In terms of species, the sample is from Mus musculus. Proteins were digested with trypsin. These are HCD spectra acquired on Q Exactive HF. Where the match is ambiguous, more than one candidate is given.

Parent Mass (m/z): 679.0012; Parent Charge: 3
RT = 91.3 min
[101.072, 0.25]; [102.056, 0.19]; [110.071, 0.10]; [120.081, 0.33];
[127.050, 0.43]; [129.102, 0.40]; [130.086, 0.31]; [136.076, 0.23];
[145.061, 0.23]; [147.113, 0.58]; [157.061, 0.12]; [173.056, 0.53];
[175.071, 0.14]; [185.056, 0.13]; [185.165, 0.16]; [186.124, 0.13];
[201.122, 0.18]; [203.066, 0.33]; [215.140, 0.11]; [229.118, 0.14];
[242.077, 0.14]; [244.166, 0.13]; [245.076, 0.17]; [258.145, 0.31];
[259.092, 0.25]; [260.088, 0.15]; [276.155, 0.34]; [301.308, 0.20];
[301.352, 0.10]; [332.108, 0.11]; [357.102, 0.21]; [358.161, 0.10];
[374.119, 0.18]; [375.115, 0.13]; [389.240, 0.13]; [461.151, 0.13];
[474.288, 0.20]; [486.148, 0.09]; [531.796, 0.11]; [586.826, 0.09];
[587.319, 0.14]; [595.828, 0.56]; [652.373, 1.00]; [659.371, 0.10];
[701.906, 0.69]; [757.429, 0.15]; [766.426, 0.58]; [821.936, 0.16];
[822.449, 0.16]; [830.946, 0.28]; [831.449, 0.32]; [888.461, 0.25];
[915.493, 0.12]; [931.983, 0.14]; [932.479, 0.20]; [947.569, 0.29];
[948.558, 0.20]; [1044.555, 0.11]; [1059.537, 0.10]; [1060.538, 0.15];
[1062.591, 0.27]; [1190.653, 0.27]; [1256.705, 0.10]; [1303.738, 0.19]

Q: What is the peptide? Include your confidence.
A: GDSDEEVIQDGVRVFIEK
Estimated confidence: 0.99

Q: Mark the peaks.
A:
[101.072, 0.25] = imm Q; [102.056, 0.19] = imm E; [110.071, 0.10] = n/a; [120.081, 0.33] = imm F;
[127.050, 0.43] = n/a; [129.102, 0.40] = y1-18; [130.086, 0.31] = y1-17; [136.076, 0.23] = n/a;
[145.061, 0.23] = a2; [147.113, 0.58] = y1; [157.061, 0.12] = n/a; [173.056, 0.53] = b2;
[175.071, 0.14] = internal DS-28; [185.056, 0.13] = internal DS-18; [185.165, 0.16] = n/a; [186.124, 0.13] = n/a;
[201.122, 0.18] = internal EV-28; [203.066, 0.33] = internal DS; [215.140, 0.11] = n/a; [229.118, 0.14] = internal EV;
[242.077, 0.14] = b3-18; [244.166, 0.13] = n/a; [245.076, 0.17] = internal DE; [258.145, 0.31] = y2-18;
[259.092, 0.25] = internal EE; [260.088, 0.15] = b3; [276.155, 0.34] = y2; [301.308, 0.20] = n/a;
[301.352, 0.10] = n/a; [332.108, 0.11] = internal SDE; [357.102, 0.21] = b4-18; [358.161, 0.10] = internal EEV;
[374.119, 0.18] = internal DEE; [375.115, 0.13] = b4; [389.240, 0.13] = y3; [461.151, 0.13] = internal SDEE;
[474.288, 0.20] = y8^2; [486.148, 0.09] = b5-18; [531.796, 0.11] = y9^2; [586.826, 0.09] = y10-18^2;
[587.319, 0.14] = y10-17^2; [595.828, 0.56] = y10^2; [652.373, 1.00] = y11^2; [659.371, 0.10] = n/a;
[701.906, 0.69] = y12^2; [757.429, 0.15] = y13-18^2; [766.426, 0.58] = y13^2; [821.936, 0.16] = y14-18^2;
[822.449, 0.16] = n/a; [830.946, 0.28] = y14^2; [831.449, 0.32] = y14^2 13C; [888.461, 0.25] = y15^2;
[915.493, 0.12] = n/a; [931.983, 0.14] = y16^2; [932.479, 0.20] = y16^2 13C; [947.569, 0.29] = y8;
[948.558, 0.20] = n/a; [1044.555, 0.11] = n/a; [1059.537, 0.10] = n/a; [1060.538, 0.15] = n/a;
[1062.591, 0.27] = y9; [1190.653, 0.27] = y10; [1256.705, 0.10] = n/a; [1303.738, 0.19] = y11

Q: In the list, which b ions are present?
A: b2, b3 and b4.

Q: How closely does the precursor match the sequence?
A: The computed m/z is 679.0041; the error is therefore -4.3 ppm.